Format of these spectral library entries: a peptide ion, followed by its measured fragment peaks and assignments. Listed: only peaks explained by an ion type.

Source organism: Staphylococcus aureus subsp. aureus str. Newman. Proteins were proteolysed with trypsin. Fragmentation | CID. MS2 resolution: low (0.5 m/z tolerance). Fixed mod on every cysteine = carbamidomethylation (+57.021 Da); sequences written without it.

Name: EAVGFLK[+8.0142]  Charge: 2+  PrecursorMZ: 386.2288
155.2(77) (y1)
183.1(40) (b2-H2O)
268.2(351) (y2)
282.1(295) (b3-H2O)
286.3(183) (y5²⁺)
339.3(111) (b4-H2O)
357.2(34) (b4)
377.2(999) (precursor-H2O²⁺)
415.4(75) (y3)
472.4(768) (y4)
486.3(324) (b5-H2O)
487.4(40) (b5-H2O iso1)
571.4(111) (y5)
642.5(96) (y6)
Reliability: 0.99

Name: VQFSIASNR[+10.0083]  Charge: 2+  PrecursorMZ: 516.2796
185.1(33) (y1)
211.0(57) (b2-NH3)
228.1(236) (b2)
375.2(121) (b3)
386.3(133) (y3)
444.3(23) (b4-H2O)
457.3(353) (y4)
462.3(38) (b4)
507.3(717) (precursor-H2O²⁺)
557.3(71) (b5-H2O)
570.3(100) (y5)
575.2(80) (b5)
628.3(29) (b6-H2O)
646.3(49) (b6)
657.4(247) (y6)
804.5(999) (y7)
Reliability: 0.99

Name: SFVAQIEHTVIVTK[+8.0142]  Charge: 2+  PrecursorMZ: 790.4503
355.3(152) (y3)
468.3(174) (y4)
623.9(579) (y11²⁺)
668.5(283) (y6)
673.5(639) (y12²⁺)
781.7(419) (precursor-H2O²⁺)
805.6(295) (y7)
912.5(140) (b8)
934.6(999) (y8)
1013.6(175) (b9)
1047.7(779) (y9)
1094.7(213) (b10-H2O)
1112.6(397) (b10)
1175.8(339) (y10)
1225.7(738) (b11)
1226.8(154) (b11 iso1)
1246.9(354) (y11)
1324.8(670) (b12)
1325.9(170) (b12 iso1)
1425.9(156) (b13)
Reliability: 0.99

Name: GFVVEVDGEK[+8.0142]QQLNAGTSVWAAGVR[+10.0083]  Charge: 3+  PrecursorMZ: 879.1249
669.5(574) (y6)
811.9(754) (b15²⁺)
855.5(320) (y8)
945.4(999) (y18²⁺)
1013.7(170) (y10)
1084.6(168) (y11)
1112.5(289) (b21²⁺)
1148.3(315) (b22²⁺)
1176.9(303) (b23²⁺)
1226.4(278) (b24²⁺)
Reliability: 0.99

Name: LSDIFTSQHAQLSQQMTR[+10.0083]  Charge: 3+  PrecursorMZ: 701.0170
316.2(47) (b3)
429.3(29) (b4)
545.3(23) (y4)
576.4(42) (b5)
605.6(90) (y10²⁺)
614.9(57) (b11²⁺)
671.4(50) (b12²⁺)
677.5(24) (b6)
713.1(83) (y12²⁺)
760.5(76) (y6)
761.6(28) (y6 iso1)
763.5(360) (y13²⁺)
828.2(113) (y14-H2O²⁺)
837.2(999) (y14²⁺)
873.6(38) (y7)
893.7(167) (y15²⁺)
951.2(452) (y16²⁺)
994.7(146) (y17²⁺)
1001.6(31) (y8)
Reliability: 0.99

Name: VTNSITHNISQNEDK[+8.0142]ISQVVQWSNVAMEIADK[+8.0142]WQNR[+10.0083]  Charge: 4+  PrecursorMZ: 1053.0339
749.4(999) (y5)
864.6(469) (y6)
902.0(415) (b16²⁺)
935.5(681) (y7)
980.7(699) (b9)
1096.5(481) (y18²⁺)
1109.0(354) (b20²⁺)
1177.9(461) (y9)
1195.8(603) (b11)
1204.2(914) (y20²⁺)
1261.0(995) (y21²⁺)
1329.0(355) (y22²⁺)
1379.6(955) (y11)
Reliability: 0.99